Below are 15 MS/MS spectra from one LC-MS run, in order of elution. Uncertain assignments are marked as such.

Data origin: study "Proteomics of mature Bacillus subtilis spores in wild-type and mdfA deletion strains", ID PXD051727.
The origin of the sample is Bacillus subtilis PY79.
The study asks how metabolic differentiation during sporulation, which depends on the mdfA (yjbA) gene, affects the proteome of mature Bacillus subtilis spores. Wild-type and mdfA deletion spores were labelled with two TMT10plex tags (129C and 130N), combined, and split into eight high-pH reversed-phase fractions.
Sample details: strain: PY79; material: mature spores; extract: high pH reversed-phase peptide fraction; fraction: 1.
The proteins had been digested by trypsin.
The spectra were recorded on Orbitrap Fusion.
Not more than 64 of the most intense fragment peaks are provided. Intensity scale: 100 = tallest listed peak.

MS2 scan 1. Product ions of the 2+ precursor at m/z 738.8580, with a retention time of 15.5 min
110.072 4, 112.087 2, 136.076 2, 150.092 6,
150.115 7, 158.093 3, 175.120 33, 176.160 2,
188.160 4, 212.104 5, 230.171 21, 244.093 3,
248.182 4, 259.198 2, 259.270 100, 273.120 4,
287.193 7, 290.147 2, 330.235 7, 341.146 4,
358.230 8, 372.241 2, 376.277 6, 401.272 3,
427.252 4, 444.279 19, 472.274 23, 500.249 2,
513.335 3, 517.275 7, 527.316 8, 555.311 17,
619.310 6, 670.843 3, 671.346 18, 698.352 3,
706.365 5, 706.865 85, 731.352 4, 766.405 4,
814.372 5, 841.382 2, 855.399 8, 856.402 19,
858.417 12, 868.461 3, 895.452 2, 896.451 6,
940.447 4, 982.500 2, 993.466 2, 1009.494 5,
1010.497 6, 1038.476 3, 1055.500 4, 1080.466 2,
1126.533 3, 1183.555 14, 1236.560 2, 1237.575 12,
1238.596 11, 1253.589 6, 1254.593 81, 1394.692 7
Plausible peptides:
* (tmt)-GANM(ox)PNENIDR as its M+1 isotope (prob. 98%)
Matched peaks:
- 112.09: imm R-NH3
- 158.09: y_1-NH3
- 175.12: y_1
- 230.17: intact tag
- 259.20: a_1
- 273.12: y_2-NH3
- 287.19: b_1
- 290.15: y_2
- 330.24: a_2
- 358.23: b_2
- 444.28: a_3
- 472.27: b_3
- 500.25: y_4-NH3
- 517.28: y_4
- 555.31: b_4-CH4SO
- 619.31: b_4
- 698.35: b_5-H2O
- 706.37: prec-CH4SO++
- 706.87: prec-CH4SO++ isotope
- 766.41: b_6-CH4SO
- 895.45: b_7-CH4SO
- 896.45: b_7-CH4SO isotope
- 940.45: y_8-CH4SO
- 1009.49: b_8-CH4SO
- 1010.50: b_8-CH4SO isotope

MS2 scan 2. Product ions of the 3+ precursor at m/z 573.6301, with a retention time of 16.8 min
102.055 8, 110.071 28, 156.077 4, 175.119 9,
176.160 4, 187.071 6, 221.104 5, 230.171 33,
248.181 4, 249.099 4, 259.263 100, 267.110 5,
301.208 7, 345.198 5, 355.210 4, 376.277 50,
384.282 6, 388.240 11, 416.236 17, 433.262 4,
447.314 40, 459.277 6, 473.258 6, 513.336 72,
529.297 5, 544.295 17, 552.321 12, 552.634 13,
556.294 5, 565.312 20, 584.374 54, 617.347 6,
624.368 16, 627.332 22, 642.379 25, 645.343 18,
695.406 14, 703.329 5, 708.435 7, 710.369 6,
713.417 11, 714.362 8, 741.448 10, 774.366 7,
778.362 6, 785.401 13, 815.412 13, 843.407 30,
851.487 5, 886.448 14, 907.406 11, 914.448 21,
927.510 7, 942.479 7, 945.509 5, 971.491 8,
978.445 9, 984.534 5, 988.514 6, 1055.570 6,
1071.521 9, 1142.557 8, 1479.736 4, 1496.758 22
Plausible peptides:
* (tmt)-DQTM(ox)GEVEHK(tmt)A (prob. 99%)
Matched peaks:
- 102.06: imm E
- 110.07: imm H
- 230.17: intact tag
- 345.20: b_1
- 447.31: y_2
- 473.26: b_2
- 556.29: b_3-H2O
- 584.37: y_3
- 624.37: internal EHK(tmt)
- 695.41: y_4-H2O
- 703.33: b_4-H2O
- 713.42: y_4
- 714.36: b_5-CH4SO
- 778.36: b_5
- 843.41: b_6-CH4SO
- 907.41: b_6
- 942.48: b_7-CH4SO
- 1071.52: b_8-CH4SO

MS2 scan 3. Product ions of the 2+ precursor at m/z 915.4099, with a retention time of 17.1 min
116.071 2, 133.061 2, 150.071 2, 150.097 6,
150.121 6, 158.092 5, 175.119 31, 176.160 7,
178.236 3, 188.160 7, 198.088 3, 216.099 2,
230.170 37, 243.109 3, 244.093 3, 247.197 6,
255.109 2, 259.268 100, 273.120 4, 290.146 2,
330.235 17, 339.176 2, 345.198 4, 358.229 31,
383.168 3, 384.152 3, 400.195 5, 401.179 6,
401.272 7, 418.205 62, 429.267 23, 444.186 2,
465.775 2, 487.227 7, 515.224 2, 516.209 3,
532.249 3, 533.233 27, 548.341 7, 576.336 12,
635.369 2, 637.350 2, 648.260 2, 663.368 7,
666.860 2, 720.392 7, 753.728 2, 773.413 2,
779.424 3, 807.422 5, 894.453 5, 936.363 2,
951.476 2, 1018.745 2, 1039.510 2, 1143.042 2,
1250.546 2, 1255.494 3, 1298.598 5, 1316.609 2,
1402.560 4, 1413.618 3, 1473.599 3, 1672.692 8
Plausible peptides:
* (tmt)-QAFSGSSGSSGDN(deam)QDR (prob. 99%)
Matched peaks:
- 158.09: y_1-NH3
- 175.12: y_1
- 216.10: internal N(deam)Q-CO
- 230.17: intact tag
- 244.09: internal N(deam)Q
- 273.12: y_2-NH3
- 290.15: y_2
- 330.24: a_1
- 358.23: b_1
- 400.20: y_3-H2O
- 401.18: y_3-NH3
- 401.27: a_2
- 418.21: y_3
- 429.27: b_2
- 515.22: y_4-H2O
- 516.21: y_4-NH3
- 533.23: y_4
- 548.34: a_3
- 576.34: b_3
- 635.37: a_4
- 648.26: y_5
- 663.37: b_4
- 720.39: b_5
- 779.42: a_6
- 807.42: b_6
- 894.45: b_7
- 936.36: y_9
- 951.48: b_8

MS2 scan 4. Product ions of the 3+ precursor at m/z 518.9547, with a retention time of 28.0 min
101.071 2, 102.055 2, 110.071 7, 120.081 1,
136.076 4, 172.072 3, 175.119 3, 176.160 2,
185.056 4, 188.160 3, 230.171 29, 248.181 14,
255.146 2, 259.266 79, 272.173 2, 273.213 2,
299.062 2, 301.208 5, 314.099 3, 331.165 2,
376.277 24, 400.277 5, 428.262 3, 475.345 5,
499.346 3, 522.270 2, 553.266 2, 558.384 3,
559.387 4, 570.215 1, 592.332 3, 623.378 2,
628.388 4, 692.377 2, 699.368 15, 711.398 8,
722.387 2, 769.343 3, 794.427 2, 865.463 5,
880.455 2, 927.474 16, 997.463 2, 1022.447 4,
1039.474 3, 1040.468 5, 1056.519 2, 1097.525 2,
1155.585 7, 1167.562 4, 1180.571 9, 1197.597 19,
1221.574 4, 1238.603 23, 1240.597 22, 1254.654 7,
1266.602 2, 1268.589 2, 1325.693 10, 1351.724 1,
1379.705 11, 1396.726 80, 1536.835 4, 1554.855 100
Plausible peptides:
* (tmt)-AVVESEQANK(tmt), carrying a sodium ion in place of a proton (+21.982 Da) at an undetermined site (prob. 40%)
* something unlisted (prob. 60%)
Matched peaks:
- 101.07: imm Q
- 102.06: imm E
- 230.17: intact tag
- 273.21: a_1
- 301.21: b_1
- 376.28: y_1
- 400.28: b_2
- 499.35: b_3
- 628.39: b_4
- 927.47: y_6
- 1056.52: y_7
- 1155.59: y_8
- 1254.65: y_9
- 1554.86: prec

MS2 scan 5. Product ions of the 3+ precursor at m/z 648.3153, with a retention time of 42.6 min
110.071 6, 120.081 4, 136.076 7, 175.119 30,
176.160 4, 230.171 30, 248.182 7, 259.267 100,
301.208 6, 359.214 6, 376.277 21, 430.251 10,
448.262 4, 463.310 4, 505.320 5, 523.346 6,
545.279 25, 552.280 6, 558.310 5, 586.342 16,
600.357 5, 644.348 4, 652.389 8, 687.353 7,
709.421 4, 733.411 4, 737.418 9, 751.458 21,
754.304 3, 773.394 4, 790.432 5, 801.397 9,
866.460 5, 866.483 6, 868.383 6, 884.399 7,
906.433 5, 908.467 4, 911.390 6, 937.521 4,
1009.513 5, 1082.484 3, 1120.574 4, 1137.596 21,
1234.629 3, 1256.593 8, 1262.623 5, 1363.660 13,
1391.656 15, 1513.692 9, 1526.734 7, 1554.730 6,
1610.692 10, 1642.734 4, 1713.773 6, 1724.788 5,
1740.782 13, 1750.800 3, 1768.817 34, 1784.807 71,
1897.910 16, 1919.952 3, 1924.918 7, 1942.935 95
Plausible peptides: none found

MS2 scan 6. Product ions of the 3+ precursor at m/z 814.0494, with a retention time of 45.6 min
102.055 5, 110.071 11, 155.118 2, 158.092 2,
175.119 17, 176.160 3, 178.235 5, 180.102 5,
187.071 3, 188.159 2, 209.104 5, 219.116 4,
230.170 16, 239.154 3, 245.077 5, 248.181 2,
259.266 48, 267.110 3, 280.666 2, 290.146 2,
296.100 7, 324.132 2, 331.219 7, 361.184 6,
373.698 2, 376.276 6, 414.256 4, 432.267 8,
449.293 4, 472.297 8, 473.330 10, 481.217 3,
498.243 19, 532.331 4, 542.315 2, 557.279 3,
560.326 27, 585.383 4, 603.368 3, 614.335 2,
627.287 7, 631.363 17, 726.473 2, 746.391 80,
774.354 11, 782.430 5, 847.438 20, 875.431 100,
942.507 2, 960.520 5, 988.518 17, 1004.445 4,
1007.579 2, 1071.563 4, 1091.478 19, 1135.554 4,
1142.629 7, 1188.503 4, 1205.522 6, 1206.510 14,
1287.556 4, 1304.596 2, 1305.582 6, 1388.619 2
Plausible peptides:
* (tmt)-TTQADEIM(ox)VNSETFEHADR as its M+1 isotope (prob. 99%)
Matched peaks:
- 102.06: imm E
- 110.07: imm H
- 158.09: y_1-NH3
- 175.12: y_1
- 187.07: internal AD
- 209.10: internal HA
- 230.17: intact tag
- 245.08: internal DE
- 267.11: internal EH
- 290.15: y_2
- 324.13: internal HAD
- 331.22: b_1
- 361.18: y_3
- 414.26: b_2-H2O
- 432.27: b_2
- 481.22: y_4-NH3
- 498.24: y_4
- 532.33: a_3
- 542.32: b_3-H2O
- 560.33: b_3
- 603.37: a_4
- 614.34: b_4-NH3
- 627.29: y_5
- 631.36: b_4
- 746.39: b_5
- 774.35: y_6
- 847.44: a_6
- 875.43: b_6
- 960.52: a_7
- 988.52: b_7
- 1004.45: y_8
- 1091.48: y_9
- 1135.55: b_8
- 1188.50: y_10-NH3
- 1205.52: y_10
- 1287.56: y_11-NH3
- 1304.60: y_11

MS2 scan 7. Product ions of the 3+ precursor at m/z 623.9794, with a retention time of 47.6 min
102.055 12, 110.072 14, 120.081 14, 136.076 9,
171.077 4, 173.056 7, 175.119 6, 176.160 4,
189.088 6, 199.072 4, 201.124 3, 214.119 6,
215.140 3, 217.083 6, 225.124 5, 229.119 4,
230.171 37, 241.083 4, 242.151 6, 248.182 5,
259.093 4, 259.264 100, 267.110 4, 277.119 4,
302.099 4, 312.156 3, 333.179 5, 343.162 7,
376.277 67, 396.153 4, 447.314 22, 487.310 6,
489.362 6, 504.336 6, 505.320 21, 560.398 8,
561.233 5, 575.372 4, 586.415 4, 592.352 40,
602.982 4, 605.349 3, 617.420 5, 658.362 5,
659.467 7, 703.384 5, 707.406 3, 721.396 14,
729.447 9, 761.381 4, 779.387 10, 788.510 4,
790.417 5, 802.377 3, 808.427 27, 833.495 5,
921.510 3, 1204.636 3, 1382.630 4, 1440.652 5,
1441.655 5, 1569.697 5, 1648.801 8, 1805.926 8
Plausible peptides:
* LQSGTGFEELSESEK(tmt) (prob. 99%)
Matched peaks:
- 102.06: imm E
- 120.08: imm F
- 225.12: b_2-NH3
- 230.17: intact tag
- 242.15: b_2
- 312.16: b_3-NH3
- 376.28: y_1
- 487.31: y_2-H2O
- 505.32: y_2
- 592.35: y_3
- 703.38: y_4-H2O
- 721.40: y_4
- 790.42: y_5-H2O
- 802.38: b_8-H2O
- 808.43: y_5
- 921.51: y_6

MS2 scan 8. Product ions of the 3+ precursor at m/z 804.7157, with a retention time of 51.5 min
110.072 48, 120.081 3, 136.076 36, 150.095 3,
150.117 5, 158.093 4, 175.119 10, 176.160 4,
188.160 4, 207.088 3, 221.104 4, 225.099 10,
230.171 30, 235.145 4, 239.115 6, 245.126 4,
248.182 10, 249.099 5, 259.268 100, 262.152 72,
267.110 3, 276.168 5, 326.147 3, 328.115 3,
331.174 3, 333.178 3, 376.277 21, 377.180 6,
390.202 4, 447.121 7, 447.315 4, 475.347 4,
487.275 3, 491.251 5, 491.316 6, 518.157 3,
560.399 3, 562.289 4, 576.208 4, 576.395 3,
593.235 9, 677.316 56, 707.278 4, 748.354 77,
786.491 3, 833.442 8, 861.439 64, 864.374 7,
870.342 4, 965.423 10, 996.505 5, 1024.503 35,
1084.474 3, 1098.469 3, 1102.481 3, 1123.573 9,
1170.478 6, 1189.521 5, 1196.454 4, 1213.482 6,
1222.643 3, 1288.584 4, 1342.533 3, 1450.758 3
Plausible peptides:
* (tmt)-C(cam)TADAIYVVSHTGETAEN(deam)SR as its M+1 isotope (prob. 90%)
Matched peaks:
- 110.07: imm H
- 136.08: imm Y
- 158.09: y_1-NH3
- 175.12: y_1
- 207.09: internal SH-H2O
- 221.10: internal HT-H2O
- 225.10: internal SH
- 230.17: intact tag
- 239.12: internal HT
- 245.13: y_2-NH3
- 262.15: y_2
- 326.15: internal SHT
- 377.18: y_3
- 390.20: b_1
- 491.25: b_2
- 562.29: b_3
- 677.32: b_4
- 748.35: b_5
- 833.44: a_6
- 861.44: b_6
- 864.37: y_8
- 965.42: y_9
- 996.51: a_7
- 1024.50: b_7
- 1084.47: y_10-H2O
- 1102.48: y_10
- 1123.57: b_8
- 1189.52: y_11
- 1222.64: b_9
- 1288.58: y_12

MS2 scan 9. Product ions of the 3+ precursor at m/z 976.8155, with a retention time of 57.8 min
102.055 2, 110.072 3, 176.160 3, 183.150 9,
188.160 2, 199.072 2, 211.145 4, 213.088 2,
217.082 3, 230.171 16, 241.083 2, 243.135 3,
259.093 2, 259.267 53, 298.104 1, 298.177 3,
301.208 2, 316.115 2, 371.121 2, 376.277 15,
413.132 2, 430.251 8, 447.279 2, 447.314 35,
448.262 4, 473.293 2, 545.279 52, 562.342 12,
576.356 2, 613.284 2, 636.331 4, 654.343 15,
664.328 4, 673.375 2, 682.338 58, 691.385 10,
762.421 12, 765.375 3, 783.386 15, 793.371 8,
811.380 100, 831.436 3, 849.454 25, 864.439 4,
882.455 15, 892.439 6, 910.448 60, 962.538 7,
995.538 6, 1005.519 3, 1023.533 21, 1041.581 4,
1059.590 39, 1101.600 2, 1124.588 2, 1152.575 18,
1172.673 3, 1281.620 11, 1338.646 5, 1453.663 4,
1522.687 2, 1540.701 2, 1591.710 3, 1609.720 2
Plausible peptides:
* (tmt)-AEN(deam)HEVIEEGN(deam)SSELPLSAEDAK(tmt) (prob. 99%)
Matched peaks:
- 102.06: imm E
- 110.07: imm H
- 183.15: internal LP-CO
- 199.07: internal SE-H2O
- 211.15: internal LP
- 217.08: internal SE
- 230.17: intact tag
- 241.08: internal EE-H2O
- 243.14: internal IE
- 259.09: internal EE
- 298.10: internal EEG-H2O
- 298.18: internal PLS
- 301.21: b_1
- 316.12: internal EEG
- 376.28: y_1
- 430.25: b_2
- 447.31: y_2
- 545.28: b_3
- 562.34: y_3
- 613.28: internal PLSAED
- 654.34: a_4
- 664.33: b_4-H2O
- 673.38: y_4-H2O
- 682.34: b_4
- 691.39: y_4
- 762.42: y_5
- 783.39: a_5
- 793.37: b_5-H2O
- 811.38: b_5
- 831.44: y_6-H2O
- 849.45: y_6
- 882.46: a_6
- 892.44: b_6-H2O
- 910.45: b_6
- 962.54: y_7
- 995.54: a_7
- 1005.52: b_7-H2O
- 1023.53: b_7
- 1041.58: y_8-H2O
- 1059.59: y_8
- 1124.59: a_8
- 1152.58: b_8
- 1172.67: y_9
- 1281.62: b_9
- 1338.65: b_10
- 1453.66: b_11
- 1522.69: b_12-H2O
- 1540.70: b_12
- 1609.72: b_13-H2O

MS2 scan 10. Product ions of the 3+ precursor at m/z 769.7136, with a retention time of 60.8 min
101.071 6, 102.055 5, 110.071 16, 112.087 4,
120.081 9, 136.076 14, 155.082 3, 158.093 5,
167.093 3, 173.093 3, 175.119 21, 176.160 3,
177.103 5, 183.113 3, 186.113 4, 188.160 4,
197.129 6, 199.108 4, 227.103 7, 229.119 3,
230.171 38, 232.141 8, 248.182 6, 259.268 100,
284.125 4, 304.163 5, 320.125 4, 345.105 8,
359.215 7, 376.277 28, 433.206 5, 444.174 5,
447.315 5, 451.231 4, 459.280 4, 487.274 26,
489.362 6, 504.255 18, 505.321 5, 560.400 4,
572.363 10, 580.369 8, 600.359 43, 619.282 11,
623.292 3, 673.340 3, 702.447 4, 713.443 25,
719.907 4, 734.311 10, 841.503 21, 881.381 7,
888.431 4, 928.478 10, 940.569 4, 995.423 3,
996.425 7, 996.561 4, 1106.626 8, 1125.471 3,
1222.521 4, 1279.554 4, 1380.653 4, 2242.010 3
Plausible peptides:
* (tmt)-EQLIQVSGPENFDDSNAGR as its M+2 isotope (prob. 99%)
Matched peaks:
- 101.07: imm Q
- 102.06: imm E
- 112.09: imm R-NH3
- 120.08: imm F
- 158.09: y_1-NH3
- 175.12: y_1
- 230.17: intact tag
- 232.14: y_2
- 284.13: internal GPE
- 359.22: b_1
- 459.28: a_2
- 487.27: b_2
- 504.26: y_5
- 572.36: a_3
- 600.36: b_3
- 619.28: y_6
- 713.44: b_4
- 734.31: y_7
- 841.50: b_5
- 881.38: y_8
- 940.57: b_6
- 995.42: y_9
- 996.43: y_9 isotope

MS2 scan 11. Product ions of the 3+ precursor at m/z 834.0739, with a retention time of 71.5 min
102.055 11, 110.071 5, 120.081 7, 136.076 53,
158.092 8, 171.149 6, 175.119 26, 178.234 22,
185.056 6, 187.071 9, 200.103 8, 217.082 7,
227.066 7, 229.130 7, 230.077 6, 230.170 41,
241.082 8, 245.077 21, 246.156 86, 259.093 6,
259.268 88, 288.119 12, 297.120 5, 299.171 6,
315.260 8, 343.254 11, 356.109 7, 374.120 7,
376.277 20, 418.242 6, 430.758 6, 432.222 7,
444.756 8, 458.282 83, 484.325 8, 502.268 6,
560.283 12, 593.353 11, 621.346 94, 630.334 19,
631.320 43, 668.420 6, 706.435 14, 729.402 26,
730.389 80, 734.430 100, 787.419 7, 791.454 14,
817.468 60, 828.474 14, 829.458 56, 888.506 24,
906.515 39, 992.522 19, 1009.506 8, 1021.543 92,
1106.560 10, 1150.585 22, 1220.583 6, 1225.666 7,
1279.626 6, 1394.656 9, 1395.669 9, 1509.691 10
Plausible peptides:
* (tmt)-IDYLTADEEDNYVVAQAN(deam)AR (prob. 99%)
Matched peaks:
- 102.06: imm E
- 136.08: imm Y
- 158.09: y_1-NH3
- 175.12: y_1
- 187.07: internal AD
- 200.10: internal AQ
- 217.08: internal DE-CO
- 227.07: internal DE-H2O
- 229.13: y_2-NH3
- 230.08: internal DN
- 230.17: intact tag
- 241.08: internal EE-H2O
- 245.08: internal DE
- 246.16: y_2
- 259.09: internal EE
- 288.12: internal TAD
- 299.17: internal VAQ
- 315.26: a_1
- 343.25: b_1
- 356.11: internal DEE-H2O
- 374.12: internal DEE
- 432.22: y_4
- 458.28: b_2
- 560.28: y_5
- 593.35: a_3
- 621.35: b_3
- 631.32: y_6
- 706.44: a_4
- 730.39: y_7
- 734.43: b_4
- 817.47: b_5-H2O
- 829.46: y_8
- 888.51: b_6-H2O
- 906.52: b_6
- 992.52: y_9
- 1021.54: b_7
- 1106.56: y_10
- 1150.59: b_8
- 1279.63: b_9
- 1394.66: b_10
- 1395.67: b_10 isotope

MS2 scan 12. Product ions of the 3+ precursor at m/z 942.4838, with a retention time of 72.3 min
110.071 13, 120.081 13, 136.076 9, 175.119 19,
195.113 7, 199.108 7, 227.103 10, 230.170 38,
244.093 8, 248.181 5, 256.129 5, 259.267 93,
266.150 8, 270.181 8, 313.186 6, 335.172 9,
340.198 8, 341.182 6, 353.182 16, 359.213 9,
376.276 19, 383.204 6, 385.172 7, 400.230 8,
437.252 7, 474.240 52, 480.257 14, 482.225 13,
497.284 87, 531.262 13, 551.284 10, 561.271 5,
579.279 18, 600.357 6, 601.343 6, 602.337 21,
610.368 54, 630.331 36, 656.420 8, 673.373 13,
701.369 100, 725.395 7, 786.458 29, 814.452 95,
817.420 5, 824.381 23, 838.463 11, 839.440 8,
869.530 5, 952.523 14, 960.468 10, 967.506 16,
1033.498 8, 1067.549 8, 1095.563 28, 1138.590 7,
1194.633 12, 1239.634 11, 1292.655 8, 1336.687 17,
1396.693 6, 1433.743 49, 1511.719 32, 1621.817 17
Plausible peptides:
* (tmt)-EN(deam)GVALPPASPEPPTADLNDIPPGAR (prob. 99%)
Matched peaks:
- 175.12: y_1
- 195.11: internal PP
- 199.11: internal PT
- 227.10: internal PE
- 230.17: intact tag
- 256.13: internal PAS
- 266.15: internal PPA
- 353.18: internal PPAS
- 359.21: b_1
- 383.20: y_4-NH3
- 385.17: internal ASPE
- 400.23: y_4
- 474.24: b_2
- 480.26: y_5-NH3
- 482.23: internal PASPE
- 497.28: y_5
- 531.26: b_3
- 579.28: internal PPASPE
- 602.34: a_4
- 610.37: y_6
- 630.33: b_4
- 673.37: a_5
- 701.37: b_5
- 725.40: y_7
- 786.46: a_6
- 814.45: b_6
- 839.44: y_8
- 952.52: y_9
- 1067.55: y_10
- 1138.59: y_11
- 1239.63: y_12
- 1336.69: y_13
- 1433.74: y_14

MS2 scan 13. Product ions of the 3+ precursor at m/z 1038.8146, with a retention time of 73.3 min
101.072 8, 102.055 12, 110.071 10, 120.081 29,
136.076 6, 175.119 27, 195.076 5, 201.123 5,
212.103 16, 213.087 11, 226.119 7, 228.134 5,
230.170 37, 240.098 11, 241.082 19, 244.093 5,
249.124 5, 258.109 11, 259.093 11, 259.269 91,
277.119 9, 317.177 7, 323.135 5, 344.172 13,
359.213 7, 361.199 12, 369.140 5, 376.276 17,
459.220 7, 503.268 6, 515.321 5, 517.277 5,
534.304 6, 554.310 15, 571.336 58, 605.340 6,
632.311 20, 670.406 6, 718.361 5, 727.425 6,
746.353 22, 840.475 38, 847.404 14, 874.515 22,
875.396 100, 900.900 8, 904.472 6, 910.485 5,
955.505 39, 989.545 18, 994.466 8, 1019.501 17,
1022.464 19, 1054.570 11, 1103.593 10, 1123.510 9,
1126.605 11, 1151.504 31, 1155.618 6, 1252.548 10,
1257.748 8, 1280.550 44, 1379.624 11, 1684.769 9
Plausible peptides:
* (tmt)-EGSENEFEEVQEEQTVN(deam)SM(ox)VPIWR as its M+2 isotope (prob. 90%)
Matched peaks:
- 101.07: imm Q
- 102.06: imm E
- 120.08: imm F
- 175.12: y_1
- 201.12: internal TV
- 228.13: internal VQ
- 230.17: intact tag
- 240.10: internal QE-H2O
- 241.08: internal EE-H2O
- 244.09: internal EN
- 249.12: internal EF-CO
- 258.11: internal QE
- 259.09: internal EE
- 277.12: internal EF
- 344.17: y_2-NH3
- 359.21: b_1
- 361.20: y_2
- 503.27: b_3
- 554.31: y_4-NH3
- 571.34: y_4
- 632.31: b_4
- 670.41: y_5
- 718.36: a_5
- 746.35: b_5
- 840.48: y_7-CH4SO
- 847.40: a_6
- 875.40: b_6
- 904.47: y_7
- 955.51: y_8-CH4SO
- 994.47: a_7
- 1019.50: y_8
- 1022.46: b_7
- 1054.57: y_9-CH4SO
- 1123.51: a_8
- 1151.50: b_8
- 1155.62: y_10-CH4SO
- 1252.55: a_9
- 1280.55: b_9
- 1379.62: b_10

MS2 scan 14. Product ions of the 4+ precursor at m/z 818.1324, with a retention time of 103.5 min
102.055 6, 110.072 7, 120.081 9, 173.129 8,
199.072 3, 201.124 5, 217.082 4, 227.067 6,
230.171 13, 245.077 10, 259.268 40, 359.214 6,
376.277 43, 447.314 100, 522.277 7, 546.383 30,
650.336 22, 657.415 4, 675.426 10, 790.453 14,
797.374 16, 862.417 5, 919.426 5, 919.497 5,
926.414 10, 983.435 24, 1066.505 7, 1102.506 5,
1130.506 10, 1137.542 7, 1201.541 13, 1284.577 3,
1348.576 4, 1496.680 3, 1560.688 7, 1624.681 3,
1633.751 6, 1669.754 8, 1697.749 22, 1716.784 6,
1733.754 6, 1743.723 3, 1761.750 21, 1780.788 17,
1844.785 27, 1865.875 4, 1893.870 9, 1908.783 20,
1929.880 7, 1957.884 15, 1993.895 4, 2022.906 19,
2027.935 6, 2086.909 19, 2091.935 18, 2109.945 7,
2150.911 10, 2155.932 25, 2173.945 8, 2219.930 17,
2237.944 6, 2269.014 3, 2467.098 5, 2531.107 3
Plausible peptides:
* (tmt)-EYQM(ox)EGFAMFEHM(diox)IESIEDEVAK(tmt) (prob. 45%)
* (tmt)-EYQM(ox)EGFAM(diox)FEHMIESIEDEVAK(tmt) (prob. 45%)
* something unlisted (prob. 10%)
Same sequence; the site is what is uncertain.
Matched peaks, taking the likeliest candidate:
- 102.06: imm E
- 110.07: imm H
- 120.08: imm F
- 173.13: internal SI-CO
- 199.07: internal ES-H2O
- 201.12: internal SI
- 217.08: internal ES
- 227.07: internal ED-H2O
- 230.17: intact tag
- 245.08: internal ED
- 359.21: b_1
- 376.28: y_1
- 447.31: y_2
- 522.28: b_2
- 546.38: y_3
- 650.34: b_3
- 657.42: y_4-H2O
- 675.43: y_4
- 790.45: y_5
- 797.37: b_4
- 862.42: b_5-CH4SO
- 919.50: y_6
- 926.41: b_5
- 983.44: b_6
- 1066.51: b_7-CH4SO
- 1102.51: a_7
- 1130.51: b_7
- 1137.54: b_8-CH4SO
- 1201.54: b_8
- 1844.79: b_13-CH4SO
- 1908.78: b_13
- 2086.91: b_15-CH4SO
- 2150.91: b_15
- 2173.95: b_16-CH4SO
- 2219.93: b_16-H2O
- 2237.94: b_16
- 2531.11: b_19-CH4SO

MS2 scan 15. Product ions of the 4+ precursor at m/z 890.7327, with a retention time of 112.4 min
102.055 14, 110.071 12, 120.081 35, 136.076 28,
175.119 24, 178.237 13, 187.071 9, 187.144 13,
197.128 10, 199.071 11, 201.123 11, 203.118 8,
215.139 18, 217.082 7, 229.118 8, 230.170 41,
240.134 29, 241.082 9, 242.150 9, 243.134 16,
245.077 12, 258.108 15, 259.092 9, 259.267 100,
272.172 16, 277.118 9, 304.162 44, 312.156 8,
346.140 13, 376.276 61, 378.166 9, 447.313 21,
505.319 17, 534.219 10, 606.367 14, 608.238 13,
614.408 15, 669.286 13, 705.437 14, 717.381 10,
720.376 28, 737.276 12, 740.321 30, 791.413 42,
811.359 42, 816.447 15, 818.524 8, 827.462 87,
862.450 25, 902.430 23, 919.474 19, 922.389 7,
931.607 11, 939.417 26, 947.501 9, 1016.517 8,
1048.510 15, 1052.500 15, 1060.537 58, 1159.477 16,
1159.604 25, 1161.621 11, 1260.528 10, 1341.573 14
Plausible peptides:
* (tmt)-GITLTDDDVVVGM(ox)EILEEESHVLIVTEK(tmt) as its M+2 isotope (prob. 90%)
Matched peaks:
- 102.06: imm E
- 110.07: imm H
- 230.17: intact tag
- 376.28: y_1
- 505.32: y_2
- 606.37: y_3
- 614.41: b_4
- 705.44: y_4
- 818.52: y_5
- 931.61: y_6
- 1060.54: b_8
- 1159.60: b_9